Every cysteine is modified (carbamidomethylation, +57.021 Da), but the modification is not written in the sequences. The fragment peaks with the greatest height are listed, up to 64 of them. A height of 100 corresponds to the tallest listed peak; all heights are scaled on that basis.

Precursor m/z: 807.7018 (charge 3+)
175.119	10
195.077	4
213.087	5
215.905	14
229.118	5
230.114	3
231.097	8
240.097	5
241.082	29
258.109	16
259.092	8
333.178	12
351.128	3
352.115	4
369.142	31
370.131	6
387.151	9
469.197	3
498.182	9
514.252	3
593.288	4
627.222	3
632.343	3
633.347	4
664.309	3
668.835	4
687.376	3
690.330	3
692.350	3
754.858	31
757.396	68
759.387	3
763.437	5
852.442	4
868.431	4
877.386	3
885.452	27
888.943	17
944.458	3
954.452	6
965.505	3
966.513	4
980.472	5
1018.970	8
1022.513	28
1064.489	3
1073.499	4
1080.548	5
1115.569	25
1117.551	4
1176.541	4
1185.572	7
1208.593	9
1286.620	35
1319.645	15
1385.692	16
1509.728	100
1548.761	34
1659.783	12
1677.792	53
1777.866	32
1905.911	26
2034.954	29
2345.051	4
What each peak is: 175.12 -> y1 | 757.40 -> y6 | 885.45 -> y7 | 1022.51 -> y8 | 1185.57 -> y9 | 593.29 -> y9^2 | 1286.62 -> y10 | 1385.69 -> y11 | 1548.76 -> y12 | 1677.79 -> y13 | 888.94 -> y14^2 | 1905.91 -> y15 | 2034.95 -> y16 | 259.09 -> b2 | 387.15 -> b3 | 868.43 -> y7-17 | 1659.78 -> y13-18 | 944.46 -> y15-18^2 | 1073.50 -> y17-17^2 | 241.08 -> b2-18 | 369.14 -> b3-18 | 498.18 -> b4-18 | 627.22 -> b5-18 | 231.10 -> a2 | 229.12 -> internal EV | 230.11 -> internal QT | 240.10 -> internal EQ-18 | 258.11 -> internal EQ
Sequence: EEQEEVEYVTYHQPQQQTR, probability 99%
Modifications: none; Chemical formula: C103H153N29O39; Theoretical neutral mass: 2420.0880 Da; Precursor mass error: -1.8 ppm; Bond coverage: 13 of 18; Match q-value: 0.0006; Species: Danio rerio

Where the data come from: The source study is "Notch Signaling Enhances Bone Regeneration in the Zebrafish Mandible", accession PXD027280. Derived from Danio rerio. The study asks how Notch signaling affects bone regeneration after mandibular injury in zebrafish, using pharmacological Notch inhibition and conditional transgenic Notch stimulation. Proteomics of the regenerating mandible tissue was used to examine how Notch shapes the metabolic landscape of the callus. Sample details: material: regenerating mandible tissue. Proteins were digested with trypsin. The instrument was Q Exactive HF. Fragment peaks have been charge-reduced to 1+ wherever their charge could be determined.